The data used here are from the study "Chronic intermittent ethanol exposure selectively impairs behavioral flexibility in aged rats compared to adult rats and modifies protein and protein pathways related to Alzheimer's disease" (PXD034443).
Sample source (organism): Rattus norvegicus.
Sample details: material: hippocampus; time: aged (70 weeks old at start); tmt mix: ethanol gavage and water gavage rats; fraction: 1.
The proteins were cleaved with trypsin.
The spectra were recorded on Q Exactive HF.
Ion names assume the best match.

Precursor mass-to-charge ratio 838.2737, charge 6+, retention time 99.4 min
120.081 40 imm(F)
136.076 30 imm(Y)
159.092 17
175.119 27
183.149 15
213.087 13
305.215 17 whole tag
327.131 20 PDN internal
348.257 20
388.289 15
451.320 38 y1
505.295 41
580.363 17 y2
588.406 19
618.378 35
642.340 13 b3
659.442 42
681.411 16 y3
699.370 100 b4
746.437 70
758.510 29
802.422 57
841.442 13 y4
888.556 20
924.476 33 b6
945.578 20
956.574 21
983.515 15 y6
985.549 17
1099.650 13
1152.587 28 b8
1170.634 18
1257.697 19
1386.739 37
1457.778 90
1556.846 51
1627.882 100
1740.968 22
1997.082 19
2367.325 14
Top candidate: (+304.21)-SYSGPQIDILIDQGK(+304.21)DDEFLSNGQLLPDNFIAAC(+57.02)TEK(+304.21)
Estimated confidence: high, 90%
Next best: none close
Calculated mass: 5023.5946 Da; Bonds covered: 9 of 36; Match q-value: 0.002; From protein: S-formylglutathione hydrolase (Esd, B0BNE5); Position in protein: 210-246; Residues whose order the peaks leave open: S1-S3, P5-Q6, I7-D8, I9-I31